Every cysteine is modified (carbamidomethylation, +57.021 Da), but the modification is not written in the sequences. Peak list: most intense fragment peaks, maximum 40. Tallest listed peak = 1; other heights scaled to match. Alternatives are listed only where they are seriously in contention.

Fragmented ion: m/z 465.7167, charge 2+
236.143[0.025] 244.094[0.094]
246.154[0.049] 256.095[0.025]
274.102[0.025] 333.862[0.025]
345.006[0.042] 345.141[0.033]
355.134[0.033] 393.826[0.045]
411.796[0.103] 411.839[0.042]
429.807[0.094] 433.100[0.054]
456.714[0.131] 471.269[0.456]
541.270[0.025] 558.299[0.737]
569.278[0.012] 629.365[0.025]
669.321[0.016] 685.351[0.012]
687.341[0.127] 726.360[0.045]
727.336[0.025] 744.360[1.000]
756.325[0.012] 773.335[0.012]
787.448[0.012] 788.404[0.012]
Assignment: GEGESPQAR [confident, 99%]
Modifications: none
Precursor error: -1.5 ppm
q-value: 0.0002
Measured neutral mass: 929.419 Da
Order taken from the database: G1-E2, P6-Q7
Ion assignments: b3 (244.09) | y2 (246.15) | internal-GES-H2O (256.10) | internal-GES (274.10) | parent-H2O++ (456.71) | y4 (471.27) | y5-NH3 (541.27) | y5 (558.30) | y6-H2O (669.32) | y6 (687.34) | y7-H2O (726.36) | y7-NH3 (727.34) | y7 (744.36) | b8 (756.33)

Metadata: In terms of species, the sample is from Oncorhynchus mykiss. Experimental condition: material: posterior intestinal mucosa; treatment: mock exposure (sterile tryptic soya broth); time: 3 days post exposure; extract: FASP tryptic digest. The proteins were cleaved with trypsin. Instrument | TripleTOF 5600.